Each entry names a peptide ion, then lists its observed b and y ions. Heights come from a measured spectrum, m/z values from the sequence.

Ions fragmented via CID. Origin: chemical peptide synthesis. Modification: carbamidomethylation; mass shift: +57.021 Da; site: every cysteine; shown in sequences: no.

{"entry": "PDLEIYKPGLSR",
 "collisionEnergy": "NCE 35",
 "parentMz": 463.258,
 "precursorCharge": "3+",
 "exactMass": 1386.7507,
 "peakList": {"175.119": [1, "y1"], "188.121": [1, "y3 2+"], "213.087": [18, "b2"], "262.151": [1, "y2"], "265.158": [38, "y5 2+"], "326.171": [8, "b3"], "329.206": [9, "y6 2+"], "375.235": [3, "y3"], "410.737": [9, "y7 2+"], "430.232": [1, "b7 2+"], "432.257": [14, "y4"], "455.214": [13, "b4"], "467.279": [6, "y8 2+"], "478.758": [2, "b8 2+"], "507.269": [1, "b9 2+"], "529.309": [100, "y5"], "531.801": [24, "y9 2+"], "568.298": [13, "b5"], "588.343": [93, "y10 2+"], "607.327": [1, "b11 2+"], "645.856": [44, "y11 2+"], "657.404": [7, "y6"], "731.361": [20, "b6"], "820.468": [4, "y7"], "859.456": [4, "b7"], "933.552": [1, "y8"], "1013.530": [1, "b9"], "1062.594": [1, "y9"], "1126.614": [1, "b10"]}}

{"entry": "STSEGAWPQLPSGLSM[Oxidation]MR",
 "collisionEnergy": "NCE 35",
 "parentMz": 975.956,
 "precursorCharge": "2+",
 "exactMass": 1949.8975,
 "peakList": {"276.119": [1, "b3"], "405.162": [1, "b4"], "453.195": [2, "y3"], "462.183": [1, "b5"], "504.254": [1, "y9 2+"], "533.220": [3, "b6"], "540.227": [5, "y4"], "568.284": [1, "y10 2+"], "616.810": [4, "y11 2+"], "653.311": [1, "y5"], "709.850": [9, "y12 2+"], "710.332": [7, "y6"], "719.299": [12, "b7"], "745.368": [7, "y13 2+"], "797.364": [3, "y7"], "816.352": [3, "b8"], "838.400": [4, "y15 2+"], "881.916": [11, "y16 2+"], "894.417": [60, "y8"], "932.440": [3, "y17 2+"], "944.411": [27, "b9"], "1007.501": [8, "y9"], "1057.495": [27, "b10"], "1135.560": [2, "y10"], "1154.548": [1, "b11"], "1232.613": [100, "y11"], "1241.580": [2, "b12"], "1298.601": [3, "b13"], "1411.685": [4, "b14"], "1418.692": [9, "y12"], "1489.729": [3, "y13"], "1498.717": [1, "b15"], "1546.750": [1, "y14"], "1675.793": [3, "y15"], "1776.793": [2, "b17"]}}

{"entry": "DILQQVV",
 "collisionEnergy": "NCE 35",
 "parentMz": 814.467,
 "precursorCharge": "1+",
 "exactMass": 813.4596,
 "peakList": {"229.118": [1, "b2"], "342.202": [2, "b3"], "345.213": [2, "y3"], "470.261": [4, "b4"], "473.272": [3, "y4"], "586.356": [5, "y5"], "598.320": [16, "b5"], "697.388": [100, "b6"], "699.440": [3, "y6"]}}

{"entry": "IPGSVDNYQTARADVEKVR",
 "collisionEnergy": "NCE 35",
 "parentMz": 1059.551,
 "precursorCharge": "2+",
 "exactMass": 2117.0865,
 "peakList": {"402.282": [7, "y3"], "454.266": [1, "b5"], "531.325": [1, "y4"], "569.293": [2, "b6"], "630.393": [32, "y5"], "636.855": [1, "y11 2+"], "683.336": [1, "b7"], "718.386": [2, "y12 2+"], "745.420": [3, "y6"], "775.408": [87, "y13 2+"], "816.457": [3, "y7"], "832.921": [5, "y14 2+"], "846.399": [1, "b8"], "858.913": [1, "b16 2+"], "882.455": [1, "y15 2+"], "922.961": [1, "b17 2+"], "925.971": [2, "y16 2+"], "954.482": [100, "y17 2+"], "972.495": [4, "b18 2+"], "972.559": [4, "y8"], "974.458": [1, "b9"], "1003.008": [6, "y18 2+"], "1043.596": [2, "y9"], "1075.505": [1, "b10"], "1144.643": [1, "y10"], "1146.543": [1, "b11"], "1272.702": [1, "y11"], "1302.644": [1, "b12"], "1373.681": [1, "b13"], "1435.765": [1, "y12"], "1488.708": [22, "b14"], "1549.808": [1, "y13"], "1587.776": [1, "b15"], "1716.819": [5, "b16"], "1844.914": [1, "b17"], "1907.957": [1, "y17"], "1943.982": [1, "b18"]}}

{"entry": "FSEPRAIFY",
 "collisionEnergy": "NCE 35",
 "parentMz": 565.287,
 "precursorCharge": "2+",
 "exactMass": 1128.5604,
 "peakList": {"182.081": [18, "y1"], "235.108": [10, "b2"], "309.156": [1, "b5 2+"], "329.150": [70, "y2"], "335.190": [1, "y5 2+"], "344.674": [1, "b6 2+"], "364.150": [7, "b3"], "383.716": [1, "y6 2+"], "401.216": [3, "b7 2+"], "442.234": [1, "y3"], "448.237": [4, "y7 2+"], "461.203": [28, "b4"], "474.751": [33, "b8 2+"], "491.753": [3, "y8 2+"], "513.271": [1, "y4"], "617.304": [2, "b5"], "669.372": [1, "y5"], "688.341": [4, "b6"], "766.425": [69, "y6"], "801.425": [100, "b7"], "895.467": [25, "y7"], "948.494": [57, "b8"], "982.499": [7, "y8"]}}

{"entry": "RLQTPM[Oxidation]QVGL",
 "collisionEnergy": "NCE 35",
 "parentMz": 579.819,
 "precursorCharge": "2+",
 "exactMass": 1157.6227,
 "peakList": {"189.123": [3, "y2"], "270.192": [1, "b2"], "288.192": [4, "y3"], "372.197": [1, "b6 2+"], "398.251": [13, "b3"], "416.250": [3, "y4"], "436.226": [7, "b7 2+"], "485.761": [100, "b8 2+"], "499.299": [20, "b4"], "514.271": [31, "b9 2+"], "563.286": [2, "y5"], "596.352": [1, "b5"], "660.339": [16, "y6"], "743.387": [5, "b6"], "761.386": [10, "y7"], "871.445": [12, "b7"], "889.445": [1, "y8"], "970.514": [8, "b8"], "1027.535": [1, "b9"]}}

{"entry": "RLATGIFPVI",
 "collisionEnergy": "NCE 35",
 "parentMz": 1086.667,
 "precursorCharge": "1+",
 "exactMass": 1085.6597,
 "peakList": {"328.223": [6, "y3"], "341.230": [3, "b3"], "442.277": [9, "b4"], "475.292": [16, "y4"], "499.299": [11, "b5"], "588.376": [1, "y5"], "612.383": [28, "b6"], "645.397": [1, "y6"], "746.445": [2, "y7"], "759.451": [64, "b7"], "817.482": [2, "y8"], "856.504": [10, "b8"], "930.566": [2, "y9"], "955.572": [100, "b9"]}}

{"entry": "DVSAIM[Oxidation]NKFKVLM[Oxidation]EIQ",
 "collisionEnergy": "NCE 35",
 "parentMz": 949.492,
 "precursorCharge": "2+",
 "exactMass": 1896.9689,
 "peakList": {"302.135": [1, "b3"], "373.172": [2, "b4"], "389.203": [1, "y3"], "438.218": [1, "b8 2+"], "486.256": [3, "b5"], "512.281": [1, "y8 2+"], "536.238": [2, "y4"], "575.800": [1, "b10 2+"], "576.328": [1, "y9 2+"], "625.334": [1, "b11 2+"], "633.291": [2, "b6"], "633.350": [2, "y10 2+"], "649.323": [1, "y5"], "681.876": [1, "b12 2+"], "747.334": [3, "b7"], "748.391": [1, "y6"], "755.394": [2, "b13 2+"], "763.409": [2, "y12 2+"], "798.928": [2, "y13 2+"], "819.915": [5, "b14 2+"], "842.444": [4, "y14 2+"], "876.457": [33, "b15 2+"], "876.486": [33, "y7"], "891.978": [100, "y15 2+"], "1022.498": [5, "b9"], "1023.554": [5, "y8"], "1150.593": [4, "b10"], "1151.649": [2, "y9"], "1249.661": [4, "b11"], "1265.692": [2, "y10"], "1362.745": [4, "b12"], "1412.728": [2, "y11"], "1509.780": [1, "b13"], "1525.812": [1, "y12"], "1596.849": [1, "y13"], "1638.823": [1, "b14"], "1751.907": [2, "b15"]}}

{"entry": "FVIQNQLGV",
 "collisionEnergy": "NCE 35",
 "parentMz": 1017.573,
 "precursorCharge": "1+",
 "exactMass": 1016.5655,
 "peakList": {"360.228": [2, "b3"], "416.250": [2, "y4"], "488.287": [5, "b4"], "530.293": [13, "y5"], "602.330": [22, "b5"], "658.352": [18, "y6"], "730.388": [46, "b6"], "771.436": [27, "y7"], "843.472": [100, "b7"], "870.504": [1, "y8"], "900.494": [31, "b8"]}}

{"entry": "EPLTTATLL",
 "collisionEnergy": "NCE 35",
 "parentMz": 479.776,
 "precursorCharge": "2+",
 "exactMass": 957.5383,
 "peakList": {"227.103": [7, "b2"], "245.186": [35, "y2"], "340.187": [6, "b3"], "346.234": [12, "y3"], "417.271": [27, "y4"], "441.234": [5, "b4"], "542.282": [17, "b5"], "613.319": [12, "b6"], "619.366": [2, "y6"], "714.367": [22, "b7"], "732.450": [1, "y7"], "827.451": [100, "b8"], "829.503": [2, "y8"]}}

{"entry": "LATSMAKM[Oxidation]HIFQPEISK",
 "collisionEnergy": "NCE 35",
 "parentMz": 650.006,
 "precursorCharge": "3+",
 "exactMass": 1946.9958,
 "peakList": {"185.128": [1, "b2"], "234.145": [5, "y2"], "238.639": [1, "y4 2+"], "286.176": [10, "b3"], "287.166": [3, "y5 2+"], "347.229": [6, "y3"], "351.195": [1, "y6 2+"], "352.194": [2, "b7 2+"], "373.208": [18, "b4"], "476.271": [13, "y4"], "481.271": [6, "y8 2+"], "494.241": [48, "b9 2+"], "504.249": [7, "b5"], "549.801": [10, "y9 2+"], "550.783": [72, "b10 2+"], "573.324": [28, "y5"], "575.286": [8, "b6"], "623.318": [34, "y10 2+"], "624.317": [21, "b11 2+"], "687.366": [11, "y11 2+"], "688.347": [21, "b12 2+"], "701.383": [7, "y6"], "703.381": [3, "b7"], "722.884": [31, "y12 2+"], "736.873": [6, "b13 2+"], "788.405": [27, "y13 2+"], "801.394": [22, "b14 2+"], "831.921": [36, "y14 2+"], "848.451": [100, "y7"], "850.416": [59, "b8"], "857.936": [10, "b15 2+"], "882.445": [92, "y15 2+"], "901.452": [12, "b16 2+"], "917.963": [12, "y16 2+"], "961.535": [13, "y8"], "987.475": [16, "b9"], "1098.594": [3, "y9"], "1100.559": [3, "b10"], "1245.630": [1, "y10"], "1247.628": [1, "b11"], "1375.686": [1, "b12"], "1472.739": [1, "b13"]}}

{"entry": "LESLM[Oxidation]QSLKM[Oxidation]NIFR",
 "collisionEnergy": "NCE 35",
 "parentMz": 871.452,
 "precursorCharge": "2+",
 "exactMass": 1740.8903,
 "peakList": {"243.134": [1, "b2"], "322.187": [12, "y2"], "330.166": [7, "b3"], "435.271": [5, "y3"], "443.250": [3, "b4"], "469.268": [2, "y7 2+"], "512.784": [2, "y8 2+"], "523.781": [2, "b9 2+"], "549.314": [24, "y4"], "590.285": [6, "b5"], "597.299": [1, "b10 2+"], "650.331": [16, "y10 2+"], "654.320": [7, "b11 2+"], "696.350": [43, "y5"], "706.873": [16, "y11 2+"], "710.862": [8, "b12 2+"], "718.344": [100, "b6"], "750.389": [89, "y12 2+"], "784.397": [8, "b13 2+"], "805.376": [21, "b7"], "814.910": [14, "y13 2+"], "824.445": [44, "y6"], "918.460": [8, "b8"], "937.529": [21, "y7"], "1024.561": [36, "y8"], "1046.555": [7, "b9"], "1152.619": [32, "y9"], "1193.590": [7, "b10"], "1299.655": [17, "y10"], "1307.633": [3, "b11"], "1412.739": [1, "y11"], "1420.717": [8, "b12"], "1499.771": [3, "y12"], "1567.786": [12, "b13"]}}

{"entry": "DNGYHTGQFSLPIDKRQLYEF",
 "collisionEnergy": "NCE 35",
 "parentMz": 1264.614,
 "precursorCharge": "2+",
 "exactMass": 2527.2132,
 "peakList": {"450.162": [1, "b4"], "458.192": [1, "y3"], "554.228": [1, "b10 2+"], "571.276": [1, "y4"], "587.221": [3, "b5"], "688.269": [4, "b6"], "699.335": [1, "y5"], "711.393": [1, "y11 2+"], "745.290": [1, "b7"], "773.352": [1, "b14 2+"], "828.443": [1, "y13 2+"], "837.400": [1, "b15 2+"], "855.436": [10, "y6"], "873.349": [6, "b8"], "915.450": [1, "b16 2+"], "920.983": [1, "y15 2+"], "971.507": [5, "y16 2+"], "979.479": [2, "b17 2+"], "983.531": [100, "y7"], "1020.417": [8, "b9"], "1036.021": [5, "b18 2+"], "1040.036": [13, "y17 2+"], "1098.558": [8, "y8"], "1107.449": [5, "b10"], "1117.553": [9, "b19 2+"], "1121.568": [3, "y18 2+"], "1150.079": [11, "y19 2+"], "1182.074": [20, "b20 2+"], "1207.100": [73, "y20 2+"], "1211.642": [1, "y9"], "1220.533": [17, "b11"], "1308.695": [38, "y10"], "1317.586": [1, "b12"], "1421.779": [5, "y11"], "1430.670": [7, "b13"], "1508.811": [7, "y12"], "1545.697": [33, "b14"], "1655.879": [6, "y13"], "1673.792": [2, "b15"], "1783.938": [1, "y14"], "1829.893": [1, "b16"], "1840.959": [6, "y15"], "1942.007": [4, "y16"]}}

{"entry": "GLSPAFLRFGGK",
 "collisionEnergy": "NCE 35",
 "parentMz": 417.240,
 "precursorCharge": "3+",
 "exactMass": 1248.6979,
 "peakList": {"147.113": [1, "y1"], "171.113": [46, "b2"], "204.134": [1, "y2"], "204.616": [1, "y4 2+"], "258.145": [18, "b3"], "261.156": [1, "y3"], "282.666": [1, "y5 2+"], "339.208": [3, "y6 2+"], "408.224": [3, "y4"], "412.742": [9, "y7 2+"], "426.235": [1, "b5"], "448.261": [26, "y8 2+"], "496.787": [100, "y9 2+"], "523.793": [1, "b10 2+"], "552.303": [1, "b11 2+"], "564.325": [1, "y5"], "677.409": [1, "y6"], "686.387": [1, "b7"], "824.478": [1, "y7"], "895.515": [1, "y8"], "992.568": [1, "y9"]}}